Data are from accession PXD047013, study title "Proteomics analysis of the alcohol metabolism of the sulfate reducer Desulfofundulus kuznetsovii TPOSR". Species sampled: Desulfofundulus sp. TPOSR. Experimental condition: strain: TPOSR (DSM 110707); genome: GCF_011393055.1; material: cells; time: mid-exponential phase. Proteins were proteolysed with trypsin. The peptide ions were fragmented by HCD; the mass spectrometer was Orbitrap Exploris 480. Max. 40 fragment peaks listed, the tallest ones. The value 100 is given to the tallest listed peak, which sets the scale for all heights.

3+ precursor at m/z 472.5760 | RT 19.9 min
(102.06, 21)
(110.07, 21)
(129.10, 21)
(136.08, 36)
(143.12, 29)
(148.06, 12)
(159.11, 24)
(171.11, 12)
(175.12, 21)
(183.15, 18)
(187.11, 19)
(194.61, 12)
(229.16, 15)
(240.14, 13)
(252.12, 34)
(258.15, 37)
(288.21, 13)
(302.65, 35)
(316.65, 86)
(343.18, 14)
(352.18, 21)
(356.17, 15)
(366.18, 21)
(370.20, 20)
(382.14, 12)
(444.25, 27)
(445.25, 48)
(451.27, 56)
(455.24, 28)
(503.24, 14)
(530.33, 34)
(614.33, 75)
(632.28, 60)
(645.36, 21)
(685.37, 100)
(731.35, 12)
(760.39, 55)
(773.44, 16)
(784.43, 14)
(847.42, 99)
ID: HIHDEVAYYIR, fair; alternatively HLHDEVAYYIR, speculative
Labelled peaks for the leading candidate: 175.12 y1, 288.21 y2, 451.27 y3, 614.33 y4, 685.37 y5, 784.43 y6, 194.61 b3++, 503.24 b4, 252.12 b4++, 632.28 b5, 316.65 b5++, 731.35 b6, 366.18 b6++, 370.20 b3-H2O, 143.12 int VA-CO, 171.11 int VA, 382.14 int HDE, 102.06 Imm-E, 110.07 Imm-H, 136.08 Imm-Y